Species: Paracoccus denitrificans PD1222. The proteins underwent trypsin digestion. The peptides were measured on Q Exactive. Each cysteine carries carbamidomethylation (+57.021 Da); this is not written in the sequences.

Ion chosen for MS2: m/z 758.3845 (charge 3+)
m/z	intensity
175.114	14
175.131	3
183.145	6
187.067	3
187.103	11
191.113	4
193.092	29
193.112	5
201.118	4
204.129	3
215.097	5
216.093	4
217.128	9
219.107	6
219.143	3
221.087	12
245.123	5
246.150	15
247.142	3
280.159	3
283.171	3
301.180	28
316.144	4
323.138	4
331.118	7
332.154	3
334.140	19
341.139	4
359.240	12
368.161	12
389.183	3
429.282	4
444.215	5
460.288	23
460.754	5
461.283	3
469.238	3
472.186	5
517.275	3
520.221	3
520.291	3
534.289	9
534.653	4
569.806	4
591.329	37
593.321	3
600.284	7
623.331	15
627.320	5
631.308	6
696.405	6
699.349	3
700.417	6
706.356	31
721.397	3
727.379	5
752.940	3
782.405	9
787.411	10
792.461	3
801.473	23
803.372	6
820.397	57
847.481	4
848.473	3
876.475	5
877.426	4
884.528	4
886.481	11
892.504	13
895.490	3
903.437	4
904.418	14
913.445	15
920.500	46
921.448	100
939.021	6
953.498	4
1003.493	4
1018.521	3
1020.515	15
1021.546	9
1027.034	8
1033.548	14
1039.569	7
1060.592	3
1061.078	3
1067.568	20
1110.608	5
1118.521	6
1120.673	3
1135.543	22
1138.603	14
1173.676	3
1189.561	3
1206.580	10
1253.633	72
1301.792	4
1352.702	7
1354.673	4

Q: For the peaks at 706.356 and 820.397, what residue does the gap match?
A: The spacing comes out at 114.041. That corresponds to asparagine (N), residue mass 114.043.

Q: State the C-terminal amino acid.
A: Arginine, i.e. R.

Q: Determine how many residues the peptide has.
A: 20 residues long.

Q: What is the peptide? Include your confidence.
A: GYFVRPTVFADVTNDMTIAR
Chance of being right: 99%

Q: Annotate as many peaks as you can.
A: 334.140 FAD internal, 359.240 y3, 368.161 b3, 460.288 y4, 460.754 b8^2+, 534.289 b9^2+, 569.806 b10^2+, 591.329 y5, 623.331 b5, 627.320 b11^2+, 631.308 PTVFAD internal, 706.356 y6, 727.379 b13^2+, 803.372 y7-NH3, 820.397 y7, 892.504 a8, 903.437 y8-H2O, 904.418 y8-NH3, 920.500 b8, 921.448 y8, 953.498 y17^2+, 1003.493 y9-NH3, 1018.521 y18-NH3^2+, 1020.515 y9, 1027.034 y18^2+, 1039.569 a9, 1067.568 b9, 1110.608 a10, 1118.521 y10-NH3, 1135.543 y10, 1138.603 b10, 1189.561 y11-NH3, 1206.580 y11, 1253.633 b11, 1352.702 b12

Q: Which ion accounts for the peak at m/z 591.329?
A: m/z 591.329: y5, the last 5 residues (MTIAR), charge 1+.

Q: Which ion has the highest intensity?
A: The peak at m/z 921.448 is y8: the last 8 residues (TNDMTIAR), charge 1+.

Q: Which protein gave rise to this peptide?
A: aldehyde dehydrogenase (NAD(+)) (Pden_2755, A1B5P5), residues 364 to 383.

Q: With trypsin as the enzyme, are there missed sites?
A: The peptide contains none.